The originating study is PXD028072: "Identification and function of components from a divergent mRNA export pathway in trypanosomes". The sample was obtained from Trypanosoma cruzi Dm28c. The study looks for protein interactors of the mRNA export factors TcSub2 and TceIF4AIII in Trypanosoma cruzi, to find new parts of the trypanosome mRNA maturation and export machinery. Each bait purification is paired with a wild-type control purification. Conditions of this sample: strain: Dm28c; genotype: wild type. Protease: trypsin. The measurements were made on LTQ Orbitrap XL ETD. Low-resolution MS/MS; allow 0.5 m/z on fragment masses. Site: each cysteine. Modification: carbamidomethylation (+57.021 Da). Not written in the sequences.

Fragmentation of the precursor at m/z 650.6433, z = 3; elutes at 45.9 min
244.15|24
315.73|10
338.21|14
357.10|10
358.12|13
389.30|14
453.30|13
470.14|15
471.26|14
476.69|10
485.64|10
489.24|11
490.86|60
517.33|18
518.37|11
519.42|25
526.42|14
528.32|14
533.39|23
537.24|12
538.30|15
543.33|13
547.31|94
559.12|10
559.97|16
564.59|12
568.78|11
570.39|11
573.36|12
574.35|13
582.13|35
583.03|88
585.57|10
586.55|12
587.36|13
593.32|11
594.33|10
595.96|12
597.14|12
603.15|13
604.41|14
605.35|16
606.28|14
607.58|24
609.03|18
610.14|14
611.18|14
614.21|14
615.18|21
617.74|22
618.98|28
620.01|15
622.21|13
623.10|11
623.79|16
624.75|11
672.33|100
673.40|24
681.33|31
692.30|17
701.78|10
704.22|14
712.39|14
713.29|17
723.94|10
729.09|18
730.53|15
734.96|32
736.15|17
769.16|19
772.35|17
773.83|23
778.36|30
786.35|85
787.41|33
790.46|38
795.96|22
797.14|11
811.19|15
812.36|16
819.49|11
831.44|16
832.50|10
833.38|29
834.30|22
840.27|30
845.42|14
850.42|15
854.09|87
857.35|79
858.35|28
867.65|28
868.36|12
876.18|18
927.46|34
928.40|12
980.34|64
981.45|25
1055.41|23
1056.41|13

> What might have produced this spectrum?
1. M(+15.99)LKDAEEFLANPDSEPK - 99%

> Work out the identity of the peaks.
{"y2 +PK": 244.15, "y6": 672.33, "y7 +N": 786.35, "y8 +A": 857.35, "y11++ +EFL": 623.79, "y13++ +AE": 723.94, "b3 +M(+15.99)LK": 389.30, "b6 +DAE": 704.22, "b7 +E": 833.38, "b8 +F": 980.34, "b8++": 490.86, "b9++ +L": 547.31, "b10++ +A": 583.03, "b15++": 854.09, "y6 iso1": 673.40, "y7 iso1": 787.41, "y8 iso1": 858.35, "b8 iso1": 981.45}

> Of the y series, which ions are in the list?
y2, y6, y7, y8, y11 and y13.

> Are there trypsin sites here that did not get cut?
The missed-cleavage count is 1, with no cut after K3.